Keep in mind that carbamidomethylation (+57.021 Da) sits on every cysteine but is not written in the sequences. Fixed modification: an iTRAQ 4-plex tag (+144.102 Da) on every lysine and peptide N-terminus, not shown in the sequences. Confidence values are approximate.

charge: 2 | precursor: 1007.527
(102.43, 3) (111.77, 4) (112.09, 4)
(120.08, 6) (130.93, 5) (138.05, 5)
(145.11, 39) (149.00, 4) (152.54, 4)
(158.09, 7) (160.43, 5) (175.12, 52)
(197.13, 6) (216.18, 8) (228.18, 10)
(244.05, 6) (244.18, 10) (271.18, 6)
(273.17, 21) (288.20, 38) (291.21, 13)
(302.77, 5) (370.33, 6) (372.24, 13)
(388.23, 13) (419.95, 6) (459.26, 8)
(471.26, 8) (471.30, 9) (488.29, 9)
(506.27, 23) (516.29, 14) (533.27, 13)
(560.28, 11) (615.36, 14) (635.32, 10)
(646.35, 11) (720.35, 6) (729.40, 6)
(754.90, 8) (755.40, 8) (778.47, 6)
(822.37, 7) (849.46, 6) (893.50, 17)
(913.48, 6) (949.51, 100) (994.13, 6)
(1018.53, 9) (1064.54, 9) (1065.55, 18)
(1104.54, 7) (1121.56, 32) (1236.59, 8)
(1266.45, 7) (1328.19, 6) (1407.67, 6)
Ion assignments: 949.51 [y9], 175.12 [y1], 145.11 [whole tag], 288.20 [y2], 1121.56 [y11], 506.27 [b3], 1065.55 [b7], 893.50 [b5], 388.23 [internal DK], 560.28 [internal DKDG], 646.35 [y6], 635.32 [b9++], 244.18 [b1], 1064.54 [y10], 488.29 [y4], 755.40 [y13++ iso1], 1236.59 [y12], 471.26 [y4-NH3], 216.18 [a1], 754.90 [y13++], 158.09 [y1-NH3], 1104.54 [b8-H2O], 271.18 [y2-NH3], 778.47 [b4], 120.08 [imm(F)], 112.09 [imm(R-NH3)]
What it could be:
1) VFDKDGN[+0.9840]GFVSAAELR - 0.99
Formula: C84[13C]6H140N22[15N]2O28
Theoretical neutral mass: 2013.0411 Da
Source protein: Calmodulin-like protein 3 (Calml3, Q9D6P8)
Species: Mus musculus
Observed mass: 2013.039 Da
Order not shown by the fragments: F2-D3, G8-F9, S11-A12, A13-E14

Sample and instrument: The biological material was derived from Mus musculus. Recorded for this sample: material: sperm; itraq mix: Cmtm4 knockout and wild type. Digestion enzyme: trypsin. Spectrometer: Q Exactive.